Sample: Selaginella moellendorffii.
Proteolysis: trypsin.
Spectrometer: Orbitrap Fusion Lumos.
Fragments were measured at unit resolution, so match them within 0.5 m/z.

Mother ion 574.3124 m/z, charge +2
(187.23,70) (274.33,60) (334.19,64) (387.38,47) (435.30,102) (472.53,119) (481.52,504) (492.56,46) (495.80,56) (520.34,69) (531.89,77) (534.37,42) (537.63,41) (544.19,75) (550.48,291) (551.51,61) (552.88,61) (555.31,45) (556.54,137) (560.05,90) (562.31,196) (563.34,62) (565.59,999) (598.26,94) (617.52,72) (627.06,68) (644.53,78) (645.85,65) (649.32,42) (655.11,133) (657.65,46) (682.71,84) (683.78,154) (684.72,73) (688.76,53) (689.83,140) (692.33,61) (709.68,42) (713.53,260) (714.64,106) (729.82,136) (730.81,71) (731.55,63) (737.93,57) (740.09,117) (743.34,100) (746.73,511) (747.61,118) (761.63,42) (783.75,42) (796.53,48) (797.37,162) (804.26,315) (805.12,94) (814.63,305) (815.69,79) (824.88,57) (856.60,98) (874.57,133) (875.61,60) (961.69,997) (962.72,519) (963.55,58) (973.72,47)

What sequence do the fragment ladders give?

The precursor, m/z 574.3124 with charge state 2+, has neutral mass 1146.610 Da.

y ions, from the C-terminus, starting at water plus a proton (19.018):
y2 274.33: +255.31 = a gap consistent with R + V
y3 387.38: +113.05 = L/I
y4 550.48: +163.10 = Y
y5 713.53: +163.05 = Y
y6 814.63: +101.10 = T
y7 961.69: +147.06 = F
MH+ - last y ion: 185.93 = a gap consistent with W, or A + D, or E + G, or S + V

b ions in order from the N-terminus, measured from a proton (1.007):
b 187.23: +186.22 = a gap consistent with W, or A + D, or E + G, or S + V
b 334.19: +146.96 = F
b 435.30: +101.11 = T
b 874.57: +439.27 = residues left unassigned
b 973.72: +99.15 = V
Last b -> MH+ - H2O (whole peptide): 155.89 = R

These singly charged ions give only part of the sequence: [gap 186.22]FTYYLVR. Read L as L or I.

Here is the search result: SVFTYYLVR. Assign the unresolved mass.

SV weighs 186.100, for the gap of 186.22.
The peptide's calculated mass is 1146.607 Da.

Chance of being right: 99%
Identified fragments:
187.23	b(2)
274.33	y(2)
334.19	b(3)
387.38	y(3)
435.30	b(4)
472.53	y(7)-H2O 2+
481.52	y(7) 2+
550.48	y(4)
551.51	y(4) 13C
565.59	prec-H2O 2+
713.53	y(5)
714.64	y(5) 13C
796.53	y(6)-H2O
814.63	y(6)
815.69	y(6) 13C
856.60	b(7)-H2O
874.57	b(7)
875.61	b(7) 13C
961.69	y(7)
962.72	y(7) 13C
973.72	b(8)